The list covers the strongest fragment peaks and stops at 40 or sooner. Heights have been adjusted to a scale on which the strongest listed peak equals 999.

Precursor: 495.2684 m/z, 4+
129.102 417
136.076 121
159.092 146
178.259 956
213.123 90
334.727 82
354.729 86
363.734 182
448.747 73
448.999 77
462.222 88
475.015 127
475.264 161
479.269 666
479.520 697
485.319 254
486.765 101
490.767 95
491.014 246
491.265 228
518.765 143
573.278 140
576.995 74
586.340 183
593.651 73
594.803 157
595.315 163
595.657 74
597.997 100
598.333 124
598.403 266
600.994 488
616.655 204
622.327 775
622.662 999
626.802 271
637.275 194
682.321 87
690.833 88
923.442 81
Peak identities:
y_4: 637.28
y_7 +SAK: 923.44
y_7^2: 462.22
y_8^2 +L: 518.77
y_10^2 +SE: 626.80
y_11^2 +Q: 690.83
y_15^3: 622.33
b_5: 598.40
b_6^2 +Q: 363.73
y_4-CH4SO: 573.28
y_8-CH4SO^2: 486.77
y_10-CH4SO^2: 594.80
y_11-NH3^2: 682.32
b_6-H2O^2: 354.73
precursor-CH4SO^4: 479.27
precursor-H2O^4: 490.77
precursor-NH3^4: 491.01
SRIK internal: 485.32
immonium W: 159.09
precursor-CH4SO^4+i: 479.52
precursor-NH3^4+i: 491.27
y_15^3+i: 622.66
Proposed peptide: ISRIKQSELSAKM(+15.99)REW
Est. probability: 0.90
PTMs: oxidation on M13
Calculated monoisotopic mass: 1977.0466 Da
Matched intensity: 63%
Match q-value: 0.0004
Protein match: Apolipoprotein C-I (APOC1, P02654)
Location: 52-67
Stretches of unproven order: S2-K5, S7-E8, S10-K12, M13-W16

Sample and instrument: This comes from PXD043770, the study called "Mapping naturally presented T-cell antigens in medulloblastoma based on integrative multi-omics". The sample derives from Homo sapiens. The sample: material: brain tumor tissue; clinical group: medulloblastoma; extract: HLA class II immunoprecipitation (Tü39 and L243). Proteolytic digestion was not part of the sample preparation. Mass spectrometer Orbitrap Fusion Lumos, fragmentation HCD.